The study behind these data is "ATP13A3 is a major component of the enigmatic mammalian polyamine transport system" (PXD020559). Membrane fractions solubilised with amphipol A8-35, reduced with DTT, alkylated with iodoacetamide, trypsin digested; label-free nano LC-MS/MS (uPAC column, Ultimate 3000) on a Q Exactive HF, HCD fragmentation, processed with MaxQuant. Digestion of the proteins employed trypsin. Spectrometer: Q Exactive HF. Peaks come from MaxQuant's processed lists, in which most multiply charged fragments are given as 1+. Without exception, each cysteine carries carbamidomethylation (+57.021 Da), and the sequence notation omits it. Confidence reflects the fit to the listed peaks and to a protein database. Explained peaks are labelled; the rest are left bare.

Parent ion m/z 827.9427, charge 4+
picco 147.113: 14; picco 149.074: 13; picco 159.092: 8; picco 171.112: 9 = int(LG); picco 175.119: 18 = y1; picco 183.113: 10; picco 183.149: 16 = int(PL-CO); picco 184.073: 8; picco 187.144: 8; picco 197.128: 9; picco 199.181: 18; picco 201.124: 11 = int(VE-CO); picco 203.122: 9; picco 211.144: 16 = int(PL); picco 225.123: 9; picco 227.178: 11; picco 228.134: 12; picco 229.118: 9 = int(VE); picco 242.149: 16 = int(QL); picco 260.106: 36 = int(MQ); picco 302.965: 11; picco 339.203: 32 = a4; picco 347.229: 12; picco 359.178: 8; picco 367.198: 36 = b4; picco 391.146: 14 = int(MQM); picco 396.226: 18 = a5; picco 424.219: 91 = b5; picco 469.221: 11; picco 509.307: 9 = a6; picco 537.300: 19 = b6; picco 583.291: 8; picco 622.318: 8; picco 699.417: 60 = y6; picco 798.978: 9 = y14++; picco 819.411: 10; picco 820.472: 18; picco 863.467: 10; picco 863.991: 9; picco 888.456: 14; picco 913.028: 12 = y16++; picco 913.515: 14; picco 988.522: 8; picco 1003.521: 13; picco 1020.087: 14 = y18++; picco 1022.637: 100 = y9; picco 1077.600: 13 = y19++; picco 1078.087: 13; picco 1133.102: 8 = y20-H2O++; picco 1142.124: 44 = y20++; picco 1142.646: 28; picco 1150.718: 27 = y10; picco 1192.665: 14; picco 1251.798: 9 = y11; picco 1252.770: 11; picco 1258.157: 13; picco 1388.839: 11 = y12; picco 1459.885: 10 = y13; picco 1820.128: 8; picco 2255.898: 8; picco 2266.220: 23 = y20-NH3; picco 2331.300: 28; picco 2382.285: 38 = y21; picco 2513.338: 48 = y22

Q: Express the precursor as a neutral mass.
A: Evaluating 4 × (m/z − 1.00728) gives 3307.742 Da.

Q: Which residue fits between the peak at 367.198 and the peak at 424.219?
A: Observed 57.021, residue mass 57.021, matched to glycine (G).

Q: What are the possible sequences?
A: [-17.0265]-QAALGIMQMVEDTLVEHAHTKPLLPSQLVR - 99%